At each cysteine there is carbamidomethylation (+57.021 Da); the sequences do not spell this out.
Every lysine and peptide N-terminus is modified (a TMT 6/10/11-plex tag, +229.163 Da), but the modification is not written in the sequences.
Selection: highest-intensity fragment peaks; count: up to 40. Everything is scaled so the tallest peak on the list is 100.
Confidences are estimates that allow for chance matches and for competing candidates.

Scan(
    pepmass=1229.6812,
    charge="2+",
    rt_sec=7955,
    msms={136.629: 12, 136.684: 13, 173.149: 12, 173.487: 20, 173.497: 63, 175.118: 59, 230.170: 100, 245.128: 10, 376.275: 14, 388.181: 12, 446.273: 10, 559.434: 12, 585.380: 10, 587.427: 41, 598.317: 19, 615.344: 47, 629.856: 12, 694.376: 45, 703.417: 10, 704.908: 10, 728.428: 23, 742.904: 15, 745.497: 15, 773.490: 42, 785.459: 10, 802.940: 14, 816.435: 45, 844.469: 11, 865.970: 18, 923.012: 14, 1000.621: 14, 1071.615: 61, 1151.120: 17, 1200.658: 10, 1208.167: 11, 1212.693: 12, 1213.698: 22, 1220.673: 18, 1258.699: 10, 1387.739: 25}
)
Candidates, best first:
  KGEVQEEEPFVLPLTER: 99%
Formula: C105[13C]8H182N24[15N]2O34 | Monoisotopic mass: 2457.3521 Da | Precursor mass error: -1.7 ppm | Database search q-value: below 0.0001 | Neutral mass: 2457.348 Da
Labelled peaks: 230.170 = whole tag; 1071.615 = y9; 175.118 = y1; 615.344 = y5; 694.376 = b8 2+; 816.435 = b10 2+; 773.490 = b3; 587.427 = b1; 1387.739 = b8; 728.428 = y6; 598.317 = y5-NH3; 1220.673 = precursor-H2O 2+; 865.970 = b11 2+; 742.904 = b9 2+; 745.497 = a3; 1000.621 = b5; 388.181 = y3-NH3; 559.434 = a1; 1200.658 = y10; 1258.699 = b7; 245.128 = internal-PF

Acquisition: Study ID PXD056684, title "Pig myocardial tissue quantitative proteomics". Origin (species): Sus scrofa domesticus. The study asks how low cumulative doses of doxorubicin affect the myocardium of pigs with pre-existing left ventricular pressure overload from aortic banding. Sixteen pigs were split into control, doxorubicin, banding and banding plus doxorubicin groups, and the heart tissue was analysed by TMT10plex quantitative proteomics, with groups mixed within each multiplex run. Experimental condition: strain: Large White; material: myocardial tissue. The protein sample was treated with trypsin for digestion. The instrument was Orbitrap Fusion, and the fragmentation method was HCD.